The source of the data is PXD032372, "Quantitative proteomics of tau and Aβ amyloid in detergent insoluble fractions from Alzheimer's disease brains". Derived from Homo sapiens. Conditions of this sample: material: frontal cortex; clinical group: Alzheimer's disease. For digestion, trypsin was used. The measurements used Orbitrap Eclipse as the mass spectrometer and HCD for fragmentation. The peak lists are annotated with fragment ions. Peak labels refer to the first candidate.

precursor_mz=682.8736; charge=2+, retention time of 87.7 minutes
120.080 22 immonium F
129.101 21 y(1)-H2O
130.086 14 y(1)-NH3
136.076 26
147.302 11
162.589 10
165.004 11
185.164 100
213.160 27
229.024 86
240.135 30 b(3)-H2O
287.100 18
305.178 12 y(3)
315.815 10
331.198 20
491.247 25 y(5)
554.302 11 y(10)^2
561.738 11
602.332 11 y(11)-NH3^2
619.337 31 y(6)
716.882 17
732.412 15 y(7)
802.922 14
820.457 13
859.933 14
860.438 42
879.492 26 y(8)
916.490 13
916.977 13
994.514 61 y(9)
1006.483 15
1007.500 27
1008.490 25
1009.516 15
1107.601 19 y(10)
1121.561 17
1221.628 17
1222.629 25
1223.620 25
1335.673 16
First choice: GSLLDFLKGETGK
Estimated confidence: near certain
Elemental formula: C61H101N15O20 | Calculated monoisotopic mass: 1363.7347 Da | Explained intensity: 32% | Precursor neutral mass: 1363.733 Da | Residues the ladder does not order: G1-L3, G9-E10, T11-K13